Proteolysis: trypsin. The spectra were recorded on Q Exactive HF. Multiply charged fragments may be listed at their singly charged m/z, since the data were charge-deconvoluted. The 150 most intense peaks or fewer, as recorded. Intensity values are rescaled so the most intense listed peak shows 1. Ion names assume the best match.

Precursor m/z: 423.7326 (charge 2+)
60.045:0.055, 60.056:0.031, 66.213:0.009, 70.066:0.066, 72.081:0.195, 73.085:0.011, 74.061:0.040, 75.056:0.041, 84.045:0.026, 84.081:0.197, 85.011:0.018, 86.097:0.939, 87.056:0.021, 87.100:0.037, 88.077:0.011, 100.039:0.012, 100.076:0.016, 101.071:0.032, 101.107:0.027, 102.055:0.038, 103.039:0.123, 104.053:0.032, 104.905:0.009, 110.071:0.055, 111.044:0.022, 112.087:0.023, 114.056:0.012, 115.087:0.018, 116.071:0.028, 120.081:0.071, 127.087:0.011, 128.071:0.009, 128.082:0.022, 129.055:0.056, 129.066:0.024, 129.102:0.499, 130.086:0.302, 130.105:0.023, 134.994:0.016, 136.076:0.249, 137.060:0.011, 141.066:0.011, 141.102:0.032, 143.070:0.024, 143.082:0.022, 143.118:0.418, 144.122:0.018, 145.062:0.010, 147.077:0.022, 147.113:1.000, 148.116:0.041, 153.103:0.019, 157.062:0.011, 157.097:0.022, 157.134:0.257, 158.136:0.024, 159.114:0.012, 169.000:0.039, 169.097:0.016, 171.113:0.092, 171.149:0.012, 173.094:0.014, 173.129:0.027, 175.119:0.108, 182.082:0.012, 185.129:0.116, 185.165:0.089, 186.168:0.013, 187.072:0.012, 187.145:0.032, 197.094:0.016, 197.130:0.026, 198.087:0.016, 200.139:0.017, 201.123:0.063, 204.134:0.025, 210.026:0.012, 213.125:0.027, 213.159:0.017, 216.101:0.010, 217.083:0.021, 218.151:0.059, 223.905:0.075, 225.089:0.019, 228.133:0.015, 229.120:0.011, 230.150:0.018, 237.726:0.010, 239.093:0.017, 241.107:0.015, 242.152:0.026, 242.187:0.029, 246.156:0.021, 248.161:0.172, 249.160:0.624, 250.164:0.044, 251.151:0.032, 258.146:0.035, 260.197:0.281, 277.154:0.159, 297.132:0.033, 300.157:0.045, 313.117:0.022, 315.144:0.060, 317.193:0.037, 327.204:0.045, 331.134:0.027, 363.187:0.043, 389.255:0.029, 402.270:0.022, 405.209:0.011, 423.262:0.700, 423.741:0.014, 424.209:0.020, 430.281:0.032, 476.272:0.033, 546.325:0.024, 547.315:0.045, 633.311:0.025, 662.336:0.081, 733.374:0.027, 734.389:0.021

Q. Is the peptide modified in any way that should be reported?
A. No reportable modification.

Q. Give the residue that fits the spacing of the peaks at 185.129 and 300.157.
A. The residue matching the gap of 115.028 is aspartate (D), residue mass 115.027.

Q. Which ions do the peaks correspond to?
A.
y1 147.113
y2 248.161
y3 363.187
y4 476.272
y5 547.315
y6 662.336
y7 733.374
b2 185.129
b3 300.157
y1-H2O 129.102
y1-NH3 130.086
y2-H2O 230.150
a2 157.134
imm. T 74.061
imm. K-NH3 84.081
imm. L/I 86.097
imm. K 101.107
imm. L/I isotope 87.100
y1-H2O isotope 130.105
y1 isotope 148.116
a2 isotope 158.136

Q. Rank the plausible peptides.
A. LADALDTK
Certainty: 99%

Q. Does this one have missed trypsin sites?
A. No missed sites.

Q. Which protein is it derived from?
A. cAMP-dependent protein kinase regulatory subunit (BCY1, P07278, Saccharomyces cerevisiae), residues 314 to 321.